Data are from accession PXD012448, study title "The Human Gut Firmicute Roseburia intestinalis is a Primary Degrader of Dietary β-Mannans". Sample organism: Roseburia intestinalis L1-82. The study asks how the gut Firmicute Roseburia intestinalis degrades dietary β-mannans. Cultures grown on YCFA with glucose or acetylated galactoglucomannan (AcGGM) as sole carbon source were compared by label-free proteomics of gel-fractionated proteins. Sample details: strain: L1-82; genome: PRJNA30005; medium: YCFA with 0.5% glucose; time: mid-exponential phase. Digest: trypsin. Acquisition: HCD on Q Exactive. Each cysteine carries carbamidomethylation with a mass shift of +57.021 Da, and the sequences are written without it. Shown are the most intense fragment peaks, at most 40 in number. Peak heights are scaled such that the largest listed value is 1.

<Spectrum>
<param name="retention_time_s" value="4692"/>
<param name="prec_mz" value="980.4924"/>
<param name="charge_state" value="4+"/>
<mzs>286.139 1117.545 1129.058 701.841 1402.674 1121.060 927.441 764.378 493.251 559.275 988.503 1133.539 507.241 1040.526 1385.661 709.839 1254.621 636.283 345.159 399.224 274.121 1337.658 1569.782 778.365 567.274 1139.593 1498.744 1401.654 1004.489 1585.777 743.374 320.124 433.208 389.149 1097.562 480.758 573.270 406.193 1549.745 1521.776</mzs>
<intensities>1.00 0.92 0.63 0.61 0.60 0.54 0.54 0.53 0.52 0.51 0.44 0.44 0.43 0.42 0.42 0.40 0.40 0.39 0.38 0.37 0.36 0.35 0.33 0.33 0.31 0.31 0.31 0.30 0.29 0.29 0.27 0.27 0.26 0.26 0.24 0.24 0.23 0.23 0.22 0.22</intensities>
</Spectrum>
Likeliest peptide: LGANHPMGPLELGDFIGLDICLAIM(+15.99)DVLYKETGDSK
Probability: 0.90
Competing matches: none in contention
Calculated monoisotopic mass: 3917.9253 Da; Explained intensity: 80%; Neutral mass: 3917.940 Da
Annotated peaks: 286.139: int(LGD), 1117.545: b11, 1129.058: y20(2+), 701.841: b14(2+), 1402.674: b14, 927.441: y8, 764.378: y7, 493.251: b5, 559.275: b11(2+), 988.503: b10, 507.241: y5, 1040.526: y9, 1385.661: b14-NH3, 1254.621: y11, 636.283: y6, 345.159: int(CLA), 399.224: int(IGLD), 274.121: int(IC), 1337.658: y12-CH4SO, 1569.782: b29-NH3(2+), 778.365: b8, 1139.593: y10, 1401.654: y12, 1585.777: y14, 320.124: int(GDF), 433.208: int(LGDF), 389.149: int(DIC), 406.193: y4, 1549.745: b15, 1521.776: y14-CH4SO